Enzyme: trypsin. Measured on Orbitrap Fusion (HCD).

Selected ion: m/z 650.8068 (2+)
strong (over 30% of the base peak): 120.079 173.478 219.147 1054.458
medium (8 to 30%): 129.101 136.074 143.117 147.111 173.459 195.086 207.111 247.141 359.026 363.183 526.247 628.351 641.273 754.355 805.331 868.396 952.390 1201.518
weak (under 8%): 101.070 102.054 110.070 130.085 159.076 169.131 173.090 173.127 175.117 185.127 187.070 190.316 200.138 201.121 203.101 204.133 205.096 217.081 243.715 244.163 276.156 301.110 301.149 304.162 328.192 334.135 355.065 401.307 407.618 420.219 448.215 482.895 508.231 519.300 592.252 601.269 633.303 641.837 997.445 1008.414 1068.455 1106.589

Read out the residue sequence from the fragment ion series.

Charge 2+ and m/z 650.8068 put the neutral mass of the precursor at 1299.599 Da.

y series | from C-terminus | start H2O + H+ (19.018):
y1 147.111: +128.093 = K
y2 276.156: +129.045 = E
y3 363.183: +87.027 = S
y4 526.247: +163.064 = Y
y5 641.273: +115.026 = D
y6 754.355: +113.082 = L/I
y7 868.396: +114.041 = N
y8 997.445: +129.049 = E
y9 1054.458: +57.013 = G
y10 1201.518: +147.060 = F
From the last y ion to the intact peptide (MH+): 99.09 = V

With a proton (1.007) as the starting point, the b ladder from the N-terminus reads:
b2 247.141: +246.134 = a gap (could be F + V, in either order)
b3 304.162: +57.021 = G

Sequence matched: VFGENIDYSEK (theoretical mass 1299.598 Da). The masses do not tell L from I, so that choice is not read from the ladders.

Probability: 99%
Explained peaks: y1 at 147.111, y2 at 276.156, y3 at 363.183, y4 at 526.247, y5 at 641.273, y6 at 754.355, y7 at 868.396, y8 at 997.445, y9 at 1054.458, y10 at 1201.518, y10^2 at 601.269, b2 at 247.141, b3 at 304.162, y1-18 at 129.101, y1-17 at 130.085, y4-18 at 508.231, b9-17 at 1008.414, a2 at 219.147, int. GE-28 at 159.076, int. GE at 187.070, int. FG at 205.096, int. SE at 217.081, int. GEN at 301.110, int. FGE at 334.135, Imm-E at 102.054, Imm-F at 120.079, Imm-Y at 136.074